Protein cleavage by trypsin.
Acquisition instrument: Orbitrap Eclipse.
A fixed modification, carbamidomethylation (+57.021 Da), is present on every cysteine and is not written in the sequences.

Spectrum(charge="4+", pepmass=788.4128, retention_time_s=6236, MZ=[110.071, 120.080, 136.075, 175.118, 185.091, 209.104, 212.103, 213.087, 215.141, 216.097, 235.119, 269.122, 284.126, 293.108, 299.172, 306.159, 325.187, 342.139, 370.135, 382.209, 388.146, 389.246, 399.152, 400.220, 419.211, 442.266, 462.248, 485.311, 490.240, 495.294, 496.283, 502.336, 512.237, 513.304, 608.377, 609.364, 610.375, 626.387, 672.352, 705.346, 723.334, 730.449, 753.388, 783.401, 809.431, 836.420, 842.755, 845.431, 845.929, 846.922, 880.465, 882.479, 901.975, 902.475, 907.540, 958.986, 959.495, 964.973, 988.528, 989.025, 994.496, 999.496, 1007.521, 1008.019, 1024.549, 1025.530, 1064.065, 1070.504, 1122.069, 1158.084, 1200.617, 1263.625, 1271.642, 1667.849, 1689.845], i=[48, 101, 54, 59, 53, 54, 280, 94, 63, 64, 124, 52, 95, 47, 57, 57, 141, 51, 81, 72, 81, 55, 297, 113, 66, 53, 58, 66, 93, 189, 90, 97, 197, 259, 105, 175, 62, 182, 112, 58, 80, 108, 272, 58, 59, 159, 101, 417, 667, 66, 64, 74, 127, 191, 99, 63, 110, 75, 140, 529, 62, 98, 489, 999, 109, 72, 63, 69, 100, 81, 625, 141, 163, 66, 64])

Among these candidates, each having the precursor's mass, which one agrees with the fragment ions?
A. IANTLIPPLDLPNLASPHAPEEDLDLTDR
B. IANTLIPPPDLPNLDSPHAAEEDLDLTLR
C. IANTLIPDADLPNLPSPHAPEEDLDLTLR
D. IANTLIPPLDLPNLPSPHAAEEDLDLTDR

IANTLIPDADLPNLPSPHAPEEDLDLTLR, option C. Per candidate, the matched b and y ions number 5 for A, 10 for B, 18 for C and 5 for D.

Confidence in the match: firm
Peak identities: 110.071 is H immonium; 175.118 is y1; 284.126 is int PDA; 299.172 is b3; 306.159 is int PHA; 325.187 is int LPN; 382.209 is b4-H2O; 389.246 is y3; 399.152 is int PDAD; 400.220 is b4; 442.266 is int NTLI; 485.311 is y4-NH3; 490.240 is int PSPHA; 495.294 is b5-H2O; 496.283 is b5-NH3; 502.336 is y4; 512.237 is int PDADL; 513.304 is b5; 608.377 is b6-H2O; 609.364 is b6-NH3; 626.387 is b6; 730.449 is y6; 753.388 is y13^2; 836.420 is y15-H2O^2; 845.431 is y15^2; 845.929 is y15^2 M+1; 901.975 is y16^2; 902.475 is y16^2 M+1; 958.986 is y17^2; 959.495 is y17^2 M+1; 1007.521 is y18^2; 1008.019 is y18^2 M+1; 1024.549 is b10; 1064.065 is y19^2; 1200.617 is y10; 1271.642 is y11; 1689.845 is y15